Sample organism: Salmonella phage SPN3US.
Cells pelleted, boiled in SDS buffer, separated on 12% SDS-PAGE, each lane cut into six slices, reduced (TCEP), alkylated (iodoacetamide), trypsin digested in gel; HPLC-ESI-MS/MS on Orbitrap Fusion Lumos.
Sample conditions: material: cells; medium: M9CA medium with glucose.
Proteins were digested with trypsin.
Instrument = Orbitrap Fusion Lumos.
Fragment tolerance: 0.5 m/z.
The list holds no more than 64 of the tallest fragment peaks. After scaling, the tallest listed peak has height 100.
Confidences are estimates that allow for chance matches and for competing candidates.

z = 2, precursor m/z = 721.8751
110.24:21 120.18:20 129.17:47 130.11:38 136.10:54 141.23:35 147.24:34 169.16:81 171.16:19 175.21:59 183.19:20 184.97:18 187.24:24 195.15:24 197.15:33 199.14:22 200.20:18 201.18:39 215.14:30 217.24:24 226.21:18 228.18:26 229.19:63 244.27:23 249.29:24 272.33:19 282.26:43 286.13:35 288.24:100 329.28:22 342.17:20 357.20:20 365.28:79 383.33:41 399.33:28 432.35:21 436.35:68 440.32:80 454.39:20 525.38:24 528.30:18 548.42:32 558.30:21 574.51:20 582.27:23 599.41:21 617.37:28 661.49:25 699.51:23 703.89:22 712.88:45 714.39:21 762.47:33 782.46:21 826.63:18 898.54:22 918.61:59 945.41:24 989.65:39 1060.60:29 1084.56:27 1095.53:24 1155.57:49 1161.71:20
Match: (+26)-MALGGVRDEAEIR
Chance of being right: 75%
Lower-ranked matches: another sequence or form (prob. 25%)
Neutral mass: 1441.736 Da
Peak labels: [(175.21, "y1+ +R"), (288.24, "y2+ +I"), (617.37, "y5+ +EAE"), (229.19, "b2+ +(+26)-MA"), (342.17, "b3+ +L"), (399.33, "b4+ +G"), (826.63, "b8+"), (1155.57, "b11+ +EAE"), (714.39, "y6-H2O+"), (1084.56, "y10-NH3+"), (201.18, "a2+"), (712.88, "parent-H2O++")]